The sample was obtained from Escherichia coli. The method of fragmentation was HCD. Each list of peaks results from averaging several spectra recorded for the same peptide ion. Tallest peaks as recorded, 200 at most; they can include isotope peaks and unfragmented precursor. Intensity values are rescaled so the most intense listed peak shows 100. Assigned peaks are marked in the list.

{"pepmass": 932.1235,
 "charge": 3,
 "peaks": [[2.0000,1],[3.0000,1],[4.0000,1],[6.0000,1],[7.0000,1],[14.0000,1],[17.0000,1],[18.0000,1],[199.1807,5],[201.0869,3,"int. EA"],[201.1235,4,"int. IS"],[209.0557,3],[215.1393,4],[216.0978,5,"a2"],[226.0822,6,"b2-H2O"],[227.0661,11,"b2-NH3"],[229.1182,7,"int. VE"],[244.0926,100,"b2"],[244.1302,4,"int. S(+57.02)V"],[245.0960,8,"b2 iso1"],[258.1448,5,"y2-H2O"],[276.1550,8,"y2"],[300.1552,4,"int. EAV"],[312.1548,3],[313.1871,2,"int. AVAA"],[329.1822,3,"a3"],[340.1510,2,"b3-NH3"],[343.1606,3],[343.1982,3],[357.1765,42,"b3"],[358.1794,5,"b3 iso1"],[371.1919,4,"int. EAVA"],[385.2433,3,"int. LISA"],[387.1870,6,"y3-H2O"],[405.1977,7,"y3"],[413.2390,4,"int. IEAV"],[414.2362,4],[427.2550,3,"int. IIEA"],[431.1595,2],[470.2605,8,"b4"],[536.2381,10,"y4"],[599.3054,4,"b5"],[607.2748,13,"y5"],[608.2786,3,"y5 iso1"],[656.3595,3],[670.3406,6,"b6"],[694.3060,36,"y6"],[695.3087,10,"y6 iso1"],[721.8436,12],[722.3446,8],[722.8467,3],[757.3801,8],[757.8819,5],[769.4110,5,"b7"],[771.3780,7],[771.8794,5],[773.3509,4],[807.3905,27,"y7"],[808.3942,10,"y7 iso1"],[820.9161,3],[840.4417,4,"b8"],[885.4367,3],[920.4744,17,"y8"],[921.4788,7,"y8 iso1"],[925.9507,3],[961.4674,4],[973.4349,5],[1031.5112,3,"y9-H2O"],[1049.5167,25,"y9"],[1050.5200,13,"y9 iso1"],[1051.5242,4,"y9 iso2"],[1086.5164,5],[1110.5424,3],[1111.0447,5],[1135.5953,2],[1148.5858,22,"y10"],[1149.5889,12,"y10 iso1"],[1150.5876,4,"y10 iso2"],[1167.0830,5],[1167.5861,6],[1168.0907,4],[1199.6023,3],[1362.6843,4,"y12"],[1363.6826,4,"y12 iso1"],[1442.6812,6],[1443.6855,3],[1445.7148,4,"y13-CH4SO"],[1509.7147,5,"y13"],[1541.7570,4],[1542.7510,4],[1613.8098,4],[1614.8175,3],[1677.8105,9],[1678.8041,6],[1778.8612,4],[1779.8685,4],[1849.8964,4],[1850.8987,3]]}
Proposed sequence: DQIIEAVAAMS(+57.02)VM(+15.99)DVVELISAMEEK (prob. 85%); or DQIIEAVAAM(+15.99)S(+57.02)VMDVVELISAMEEK (prob. 15%)
The peaks do not settle the modification site.
Modifications: carbamidomethylation on S11 and oxidation on M13; Chemical formula: C118H200N28O43S3; Calculated mass: 2793.3486 Da; Intensity explained: 73%; Bond coverage: 18 of 24; Source protein: Large ribosomal subunit protein bL12 (rplL, P0A7K2); Taxon: Escherichia coli; Stretches of unproven order: D1-Q2, A9-V12, D14-V15, E24-K25